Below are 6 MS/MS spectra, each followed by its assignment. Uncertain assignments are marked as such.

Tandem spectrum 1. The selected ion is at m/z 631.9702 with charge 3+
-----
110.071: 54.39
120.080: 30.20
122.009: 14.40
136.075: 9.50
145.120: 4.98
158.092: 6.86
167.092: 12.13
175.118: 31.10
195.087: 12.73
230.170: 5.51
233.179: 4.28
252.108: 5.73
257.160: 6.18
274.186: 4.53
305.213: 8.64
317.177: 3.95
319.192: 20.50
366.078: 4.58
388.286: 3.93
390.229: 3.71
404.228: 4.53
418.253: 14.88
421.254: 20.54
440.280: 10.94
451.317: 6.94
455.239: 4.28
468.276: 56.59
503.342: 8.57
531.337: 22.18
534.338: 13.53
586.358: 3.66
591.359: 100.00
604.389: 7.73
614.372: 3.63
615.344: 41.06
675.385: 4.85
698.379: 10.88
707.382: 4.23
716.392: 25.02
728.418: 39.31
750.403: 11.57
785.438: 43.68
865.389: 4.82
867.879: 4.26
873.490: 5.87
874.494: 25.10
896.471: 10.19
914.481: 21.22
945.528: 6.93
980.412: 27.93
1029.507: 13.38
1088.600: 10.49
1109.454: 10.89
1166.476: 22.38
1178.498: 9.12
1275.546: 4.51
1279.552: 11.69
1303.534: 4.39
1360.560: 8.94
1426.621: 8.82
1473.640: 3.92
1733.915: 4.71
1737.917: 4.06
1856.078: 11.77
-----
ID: [+304.2071]-YFTC[+45.9877]DEGHGIFVR
Est. probability: 90%
Ions assigned: {"y(1)": 175.118, "y(2)": 274.186, "y(3)": 421.254, "y(4)": 534.338, "y(5)": 591.359, "y(6)": 728.418, "y(7)": 785.438, "y(8)": 914.481, "y(9)": 1029.507, "y(10)": 1178.498, "y(11)": 1279.552, "y(12)": 1426.621, "b(1)": 468.276, "b(2)": 615.344, "b(3)": 716.392, "b(4)": 865.389, "b(5)": 980.412, "b(6)": 1109.454, "b(7)": 1166.476, "b(8)": 1303.534, "b(9)": 1360.560, "b(10)": 1473.640, "y(1)-NH3": 158.092, "y(2)-NH3": 257.160, "y(3)-NH3": 404.228, "y(8)-H2O": 896.471, "b(3)-H2O": 698.379, "a(1)": 440.280, "a(8)": 1275.546, "int. GH-CO": 167.092, "int. GH": 195.087, "int. GHG": 252.108, "int. TC[+45.9877]D": 366.078, "int. HGIF": 455.239, "immonium H": 110.071, "immonium F": 120.080, "immonium Y": 136.075, "cleaved tag": 305.213}

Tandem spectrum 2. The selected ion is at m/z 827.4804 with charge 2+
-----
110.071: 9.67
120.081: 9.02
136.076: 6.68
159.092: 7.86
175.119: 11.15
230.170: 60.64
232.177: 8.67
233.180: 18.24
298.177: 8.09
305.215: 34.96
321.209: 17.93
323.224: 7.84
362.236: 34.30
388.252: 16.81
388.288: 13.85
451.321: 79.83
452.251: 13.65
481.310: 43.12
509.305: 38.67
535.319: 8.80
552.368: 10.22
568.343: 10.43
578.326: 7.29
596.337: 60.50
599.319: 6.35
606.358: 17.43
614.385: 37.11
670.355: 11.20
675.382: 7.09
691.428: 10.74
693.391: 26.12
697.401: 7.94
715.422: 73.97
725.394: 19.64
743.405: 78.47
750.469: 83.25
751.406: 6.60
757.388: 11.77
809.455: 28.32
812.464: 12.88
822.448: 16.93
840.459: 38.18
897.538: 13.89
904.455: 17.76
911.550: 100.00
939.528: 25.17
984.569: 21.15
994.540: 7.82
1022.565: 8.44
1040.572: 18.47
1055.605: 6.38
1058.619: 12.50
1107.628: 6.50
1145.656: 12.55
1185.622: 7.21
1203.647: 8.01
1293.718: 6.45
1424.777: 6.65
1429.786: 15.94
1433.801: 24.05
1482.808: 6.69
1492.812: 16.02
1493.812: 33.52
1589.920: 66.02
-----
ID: (tmtpro)-GFSFPVTYK(tmtpro)
Est. probability: 99%
Elemental formula: C68[13C]14H122N12[15N]4O19 | Explained intensity: 49% | Stretches of unproven order: none
Ions assigned: {"y(1)": 451.321, "y(2)": 614.385, "y(5)": 911.550, "y(6)": 1058.619, "y(7)": 1145.656, "b(1)": 362.236, "b(2)": 509.305, "b(3)": 596.337, "b(4)": 743.405, "b(5)": 840.459, "b(6)": 939.528, "b(7)": 1040.572, "b(8)": 1203.647, "b(3)-H2O": 578.326, "b(4)-H2O": 725.394, "b(5)-H2O": 822.448, "b(7)-H2O": 1022.565, "b(8)-H2O": 1185.622, "a(2)": 481.310, "a(3)": 568.343, "a(5)": 812.464, "int. PVT": 298.177, "immonium F": 120.081, "immonium Y": 136.076, "cleaved tag": 305.215}

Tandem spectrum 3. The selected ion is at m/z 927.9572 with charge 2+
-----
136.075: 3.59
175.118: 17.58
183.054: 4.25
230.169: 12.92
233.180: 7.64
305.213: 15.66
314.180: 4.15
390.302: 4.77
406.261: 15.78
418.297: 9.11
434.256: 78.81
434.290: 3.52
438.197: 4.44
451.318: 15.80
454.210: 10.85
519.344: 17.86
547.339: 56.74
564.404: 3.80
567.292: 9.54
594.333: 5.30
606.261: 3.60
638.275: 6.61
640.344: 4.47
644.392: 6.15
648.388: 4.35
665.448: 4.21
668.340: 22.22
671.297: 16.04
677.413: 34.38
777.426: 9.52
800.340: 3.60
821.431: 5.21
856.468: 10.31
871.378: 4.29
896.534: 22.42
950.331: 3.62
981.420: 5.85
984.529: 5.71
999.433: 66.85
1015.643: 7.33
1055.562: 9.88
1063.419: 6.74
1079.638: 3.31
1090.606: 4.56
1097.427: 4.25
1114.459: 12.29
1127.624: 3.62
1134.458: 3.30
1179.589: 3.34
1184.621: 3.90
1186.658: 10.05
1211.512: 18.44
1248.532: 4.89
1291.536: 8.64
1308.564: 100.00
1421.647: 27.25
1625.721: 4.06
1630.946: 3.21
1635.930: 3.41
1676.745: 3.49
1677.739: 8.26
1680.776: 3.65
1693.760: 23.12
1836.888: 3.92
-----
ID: [+304.2071]-ELPPDQAEYC[+45.9877]IAR
Est. probability: 90%
Ions assigned: {"y(1)": 175.118, "y(5)": 671.297, "y(6)": 800.340, "y(7)": 871.378, "y(8)": 999.433, "y(9)": 1114.459, "y(10)": 1211.512, "y(10)(2+)": 606.261, "y(11)": 1308.564, "y(12)": 1421.647, "b(1)": 434.256, "b(2)": 547.339, "b(3)": 644.392, "b(5)": 856.468, "b(6)": 984.529, "b(7)": 1055.562, "b(12)": 1680.776, "y(8)-H2O": 981.420, "y(9)-NH3": 1097.427, "y(11)-NH3": 1291.536, "a(1)": 406.261, "a(2)": 519.344, "int. PPDQ": 438.197, "int. PPDQAE": 638.275, "immonium Y": 136.075, "cleaved tag": 305.213}

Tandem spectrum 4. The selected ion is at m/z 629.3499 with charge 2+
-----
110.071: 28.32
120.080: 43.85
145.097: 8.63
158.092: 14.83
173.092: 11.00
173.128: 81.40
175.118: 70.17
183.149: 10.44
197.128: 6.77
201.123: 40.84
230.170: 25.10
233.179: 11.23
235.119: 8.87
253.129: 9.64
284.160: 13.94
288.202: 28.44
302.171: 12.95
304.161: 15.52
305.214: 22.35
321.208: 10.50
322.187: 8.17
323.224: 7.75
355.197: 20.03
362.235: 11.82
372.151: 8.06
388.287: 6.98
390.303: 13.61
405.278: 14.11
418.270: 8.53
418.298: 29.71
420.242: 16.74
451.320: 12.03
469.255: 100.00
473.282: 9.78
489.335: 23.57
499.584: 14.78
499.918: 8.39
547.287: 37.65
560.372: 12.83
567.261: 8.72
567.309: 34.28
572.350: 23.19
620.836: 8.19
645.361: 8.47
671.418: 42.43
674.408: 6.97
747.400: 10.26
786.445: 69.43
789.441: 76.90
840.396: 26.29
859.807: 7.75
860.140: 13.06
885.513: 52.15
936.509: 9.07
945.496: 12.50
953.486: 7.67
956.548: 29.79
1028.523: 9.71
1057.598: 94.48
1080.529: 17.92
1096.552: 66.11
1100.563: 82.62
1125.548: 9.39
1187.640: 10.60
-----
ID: (tmtpro)-LAANDFFR
Est. probability: 99%
Elemental formula: C52[13C]7H89N13[15N]2O15 | Explained intensity: 30% | Stretches of unproven order: none
Ions assigned: {"y(1)": 175.118, "y(2)": 322.187, "y(3)": 469.255, "y(7)": 840.396, "b(1)": 418.298, "b(2)": 489.335, "b(3)": 560.372, "b(4)": 674.408, "b(5)": 789.441, "b(6)": 936.509, "y(1)-NH3": 158.092, "a(1)": 390.303, "precursor-NH3(2+)": 620.836, "int. AAND": 372.151, "immonium F": 120.080, "cleaved tag": 305.214}

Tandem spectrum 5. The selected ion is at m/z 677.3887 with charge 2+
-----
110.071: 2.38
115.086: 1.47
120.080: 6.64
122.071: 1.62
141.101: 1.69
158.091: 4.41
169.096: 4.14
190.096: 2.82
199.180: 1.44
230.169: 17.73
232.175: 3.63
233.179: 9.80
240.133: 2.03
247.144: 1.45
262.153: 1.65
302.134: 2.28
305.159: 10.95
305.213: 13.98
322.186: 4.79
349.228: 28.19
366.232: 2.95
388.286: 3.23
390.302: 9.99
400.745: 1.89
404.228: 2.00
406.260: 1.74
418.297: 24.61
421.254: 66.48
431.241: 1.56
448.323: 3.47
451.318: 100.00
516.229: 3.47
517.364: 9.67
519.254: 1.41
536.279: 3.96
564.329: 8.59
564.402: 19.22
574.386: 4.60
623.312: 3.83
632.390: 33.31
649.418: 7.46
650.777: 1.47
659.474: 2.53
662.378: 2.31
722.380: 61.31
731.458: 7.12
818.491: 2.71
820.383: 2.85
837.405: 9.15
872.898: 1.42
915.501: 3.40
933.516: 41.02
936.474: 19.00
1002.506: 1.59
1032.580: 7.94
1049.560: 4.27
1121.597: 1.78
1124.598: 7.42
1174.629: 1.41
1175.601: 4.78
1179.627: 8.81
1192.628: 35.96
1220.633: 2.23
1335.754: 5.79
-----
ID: (tmtpro)-IVDVSDVFR
Est. probability: 99%
Elemental formula: C55[13C]7H101N13[15N]2O18 | Explained intensity: 53% | Stretches of unproven order: F8-R9
Ions assigned: {"y(2)": 322.186, "y(3)": 421.254, "y(4)": 536.279, "y(5)": 623.312, "y(6)": 722.380, "y(7)": 837.405, "y(8)": 936.474, "b(1)": 418.297, "b(2)": 517.364, "b(3)": 632.390, "b(4)": 731.458, "b(5)": 818.491, "b(6)": 933.516, "b(7)": 1032.580, "y(1)-NH3": 158.091, "y(2)-NH3": 305.159, "y(3)-NH3": 404.228, "y(4)-NH3": 519.254, "y(7)-NH3": 820.383, "b(6)-H2O": 915.501, "a(1)": 390.302, "int. VF": 247.144, "int. DVS": 302.134, "immonium F": 120.080, "cleaved tag": 305.213}

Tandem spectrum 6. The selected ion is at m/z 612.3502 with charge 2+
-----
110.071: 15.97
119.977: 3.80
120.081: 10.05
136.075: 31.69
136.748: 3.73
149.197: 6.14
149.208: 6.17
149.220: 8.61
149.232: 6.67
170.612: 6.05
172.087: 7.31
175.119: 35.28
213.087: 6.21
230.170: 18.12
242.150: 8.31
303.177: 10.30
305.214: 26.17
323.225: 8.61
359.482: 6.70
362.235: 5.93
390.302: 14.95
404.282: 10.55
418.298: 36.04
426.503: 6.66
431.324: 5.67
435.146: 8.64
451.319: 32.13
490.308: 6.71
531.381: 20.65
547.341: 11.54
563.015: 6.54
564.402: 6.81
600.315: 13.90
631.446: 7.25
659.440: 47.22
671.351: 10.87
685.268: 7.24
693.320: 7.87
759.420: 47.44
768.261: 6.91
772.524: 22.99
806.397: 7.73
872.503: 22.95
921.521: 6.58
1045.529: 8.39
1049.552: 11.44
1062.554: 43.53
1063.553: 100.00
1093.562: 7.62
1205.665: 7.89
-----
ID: [+304.2071]-LLQLC[+45.9877]QR
Est. probability: 45%
Also possible: [+304.2071]-LLQIC[+45.9877]QR (45%)
Mass alone cannot separate the I and L versions.
Ions assigned for the leading candidate: {"y(1)": 175.119, "y(2)": 303.177, "y(5)": 693.320, "y(6)": 806.397, "b(1)": 418.298, "b(2)": 531.381, "b(3)": 659.440, "b(4)": 772.524, "b(5)": 921.521, "y(3)-NH3": 435.146, "a(1)": 390.302, "a(3)": 631.446, "cleaved tag": 305.214}

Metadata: The sample derives from Mus musculus. enzyme=trypsin. Mass spectrometer used: Orbitrap Fusion Lumos.